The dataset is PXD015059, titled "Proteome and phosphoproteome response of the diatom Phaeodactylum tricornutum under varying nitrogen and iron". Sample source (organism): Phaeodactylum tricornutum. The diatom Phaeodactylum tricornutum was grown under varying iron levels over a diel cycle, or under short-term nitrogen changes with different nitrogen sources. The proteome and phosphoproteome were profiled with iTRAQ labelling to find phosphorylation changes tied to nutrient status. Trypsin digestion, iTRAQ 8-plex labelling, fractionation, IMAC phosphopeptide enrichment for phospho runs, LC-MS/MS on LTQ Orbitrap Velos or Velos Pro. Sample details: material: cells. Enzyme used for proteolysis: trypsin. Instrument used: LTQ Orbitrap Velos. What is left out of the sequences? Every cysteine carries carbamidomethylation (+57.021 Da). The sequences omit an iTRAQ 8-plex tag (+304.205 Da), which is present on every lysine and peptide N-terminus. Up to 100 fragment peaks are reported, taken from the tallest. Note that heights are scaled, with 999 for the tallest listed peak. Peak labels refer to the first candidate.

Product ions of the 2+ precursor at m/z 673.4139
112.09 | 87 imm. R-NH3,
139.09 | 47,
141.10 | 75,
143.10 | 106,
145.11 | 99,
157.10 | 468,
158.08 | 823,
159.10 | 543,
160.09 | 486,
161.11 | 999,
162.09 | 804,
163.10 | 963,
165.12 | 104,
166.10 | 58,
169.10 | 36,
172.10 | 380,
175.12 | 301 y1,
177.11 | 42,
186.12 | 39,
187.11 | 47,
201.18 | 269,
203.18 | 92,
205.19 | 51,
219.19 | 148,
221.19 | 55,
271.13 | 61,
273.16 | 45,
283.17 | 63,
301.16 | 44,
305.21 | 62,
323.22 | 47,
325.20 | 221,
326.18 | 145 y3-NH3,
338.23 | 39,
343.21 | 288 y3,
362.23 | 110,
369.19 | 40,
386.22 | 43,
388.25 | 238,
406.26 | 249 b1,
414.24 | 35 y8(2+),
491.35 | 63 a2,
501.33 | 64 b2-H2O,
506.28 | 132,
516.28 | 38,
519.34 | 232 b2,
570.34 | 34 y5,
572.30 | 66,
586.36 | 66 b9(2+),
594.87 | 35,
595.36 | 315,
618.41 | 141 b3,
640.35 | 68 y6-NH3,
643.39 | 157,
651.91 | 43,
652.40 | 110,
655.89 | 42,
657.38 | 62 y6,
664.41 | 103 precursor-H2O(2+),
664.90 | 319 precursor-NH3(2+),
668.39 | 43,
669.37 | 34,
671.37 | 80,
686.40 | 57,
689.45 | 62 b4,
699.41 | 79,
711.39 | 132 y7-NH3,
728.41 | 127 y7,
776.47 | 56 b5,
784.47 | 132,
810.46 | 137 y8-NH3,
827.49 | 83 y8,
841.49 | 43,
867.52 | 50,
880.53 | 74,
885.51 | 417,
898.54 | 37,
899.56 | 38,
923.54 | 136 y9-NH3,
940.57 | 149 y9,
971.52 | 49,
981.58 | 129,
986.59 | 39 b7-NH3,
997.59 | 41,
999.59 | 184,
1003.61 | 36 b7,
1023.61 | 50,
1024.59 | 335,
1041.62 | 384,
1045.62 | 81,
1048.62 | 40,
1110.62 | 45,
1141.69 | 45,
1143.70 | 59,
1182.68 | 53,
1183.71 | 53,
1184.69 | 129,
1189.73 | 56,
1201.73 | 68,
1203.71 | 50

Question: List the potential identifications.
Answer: TLVASARPAR
Assignment confidence: 0.99

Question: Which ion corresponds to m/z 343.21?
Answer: The signal at m/z 343.21 corresponds to y3, namely the last 3 residues (PAR), charge 1+.